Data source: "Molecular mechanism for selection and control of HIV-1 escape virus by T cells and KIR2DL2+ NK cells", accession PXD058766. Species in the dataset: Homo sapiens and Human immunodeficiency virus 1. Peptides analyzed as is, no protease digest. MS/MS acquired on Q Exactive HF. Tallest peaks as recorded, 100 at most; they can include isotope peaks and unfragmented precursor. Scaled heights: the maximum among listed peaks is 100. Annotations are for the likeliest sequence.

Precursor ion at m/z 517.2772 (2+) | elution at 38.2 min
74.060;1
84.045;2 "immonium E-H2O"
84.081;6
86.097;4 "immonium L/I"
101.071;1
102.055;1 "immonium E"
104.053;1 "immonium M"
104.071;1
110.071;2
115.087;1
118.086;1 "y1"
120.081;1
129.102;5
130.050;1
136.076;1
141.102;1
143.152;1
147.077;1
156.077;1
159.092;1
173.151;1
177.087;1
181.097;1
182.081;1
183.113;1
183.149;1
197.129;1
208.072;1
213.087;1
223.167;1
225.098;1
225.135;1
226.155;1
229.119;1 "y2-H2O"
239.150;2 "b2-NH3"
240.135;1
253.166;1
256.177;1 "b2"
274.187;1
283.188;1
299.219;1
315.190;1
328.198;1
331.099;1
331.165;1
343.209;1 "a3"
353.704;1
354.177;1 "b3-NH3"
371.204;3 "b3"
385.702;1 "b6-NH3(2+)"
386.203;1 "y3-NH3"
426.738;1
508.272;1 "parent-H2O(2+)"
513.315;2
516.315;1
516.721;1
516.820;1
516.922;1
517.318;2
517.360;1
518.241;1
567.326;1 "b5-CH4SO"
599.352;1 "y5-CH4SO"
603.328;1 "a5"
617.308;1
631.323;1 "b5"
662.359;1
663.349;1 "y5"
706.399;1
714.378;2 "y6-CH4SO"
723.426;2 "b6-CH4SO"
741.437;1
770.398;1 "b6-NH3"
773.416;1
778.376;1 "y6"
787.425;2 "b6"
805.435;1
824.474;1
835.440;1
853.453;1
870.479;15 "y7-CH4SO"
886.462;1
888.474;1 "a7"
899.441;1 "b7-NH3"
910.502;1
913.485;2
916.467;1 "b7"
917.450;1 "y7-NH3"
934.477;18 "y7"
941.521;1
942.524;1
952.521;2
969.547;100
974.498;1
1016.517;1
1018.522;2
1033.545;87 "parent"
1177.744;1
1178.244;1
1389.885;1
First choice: VRDM(ox)IREV (strong)
Monoisotopic mass: 1032.5386 Da
Intensity explained: 50%
Backbone bonds with an ion: 6 of 7
Protein: Large ribosomal subunit protein eL36 (RPL36, Q9Y3U8)
Location: 40-47
Taxon: Homo sapiens
Observed mass: 1032.540 Da
Residues the ladder does not order: M4-I5